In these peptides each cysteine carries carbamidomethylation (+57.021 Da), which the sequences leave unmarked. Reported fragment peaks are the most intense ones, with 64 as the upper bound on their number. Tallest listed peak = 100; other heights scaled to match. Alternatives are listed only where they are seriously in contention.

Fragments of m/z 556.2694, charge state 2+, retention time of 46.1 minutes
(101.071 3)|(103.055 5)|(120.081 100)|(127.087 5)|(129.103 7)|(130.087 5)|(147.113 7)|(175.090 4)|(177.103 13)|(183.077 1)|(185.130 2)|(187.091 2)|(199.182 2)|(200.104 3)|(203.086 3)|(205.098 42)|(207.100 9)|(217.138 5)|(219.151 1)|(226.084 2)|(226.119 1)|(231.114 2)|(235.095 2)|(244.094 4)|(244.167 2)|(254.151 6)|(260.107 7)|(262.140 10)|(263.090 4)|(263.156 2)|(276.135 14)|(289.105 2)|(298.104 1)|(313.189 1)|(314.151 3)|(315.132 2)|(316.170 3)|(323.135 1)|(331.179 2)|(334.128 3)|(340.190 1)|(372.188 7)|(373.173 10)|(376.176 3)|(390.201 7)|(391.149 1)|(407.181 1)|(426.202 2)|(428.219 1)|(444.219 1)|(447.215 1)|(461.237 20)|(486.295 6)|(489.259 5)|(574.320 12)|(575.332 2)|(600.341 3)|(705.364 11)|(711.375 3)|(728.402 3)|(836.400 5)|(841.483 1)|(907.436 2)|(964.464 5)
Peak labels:
* 147.113 = y1 +K
* 262.140 = y2 +D
* 390.201 = y3 +Q
* 461.237 = y4 +A
* 574.320 = y5 +L
* 705.364 = y6 +M
* 836.400 = y7 +M
* 907.436 = y8 +A
* 964.464 = y9 +G
* 205.098 = b2 +FG
* 276.135 = b3 +A
* 407.181 = b4 +M
* 129.103 = y1-H2O
* 130.087 = y1-NH3
* 372.188 = y3-H2O
* 373.173 = y3-NH3
* 177.103 = a2
* 175.090 = internal AM-CO
* 185.130 = internal LA
* 200.104 = internal AQ
* 203.086 = internal AM
* 235.095 = internal MM-CO
* 244.094 = internal QD
* 260.107 = internal GAM
* 263.090 = internal MM
* 313.189 = internal LAQ
* 315.132 = internal AQD
* 316.170 = internal MLA
* 334.128 = internal AMM
* 376.176 = internal MML
* 391.149 = internal GAMM
* 101.071 = imm(Q)
* 120.081 = imm(F)
Shortlist:
1. FGAMMLAQDK (0.99)
Explained intensity: 80%
Backbone bonds with an ion: 9 of 9
Source protein: Phosphate acetyltransferase (HMPREF9195_00377, A0AA87NUD3)
Residues: 109-118
Observed mass: 1110.524 Da
Residues whose order the peaks leave open: none

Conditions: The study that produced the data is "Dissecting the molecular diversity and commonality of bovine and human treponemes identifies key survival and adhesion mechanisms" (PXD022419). Recorded for this sample: organism: Treponema sp. T19; material: cell pellet. The proteins underwent trypsin digestion. Acquired on Q Exactive.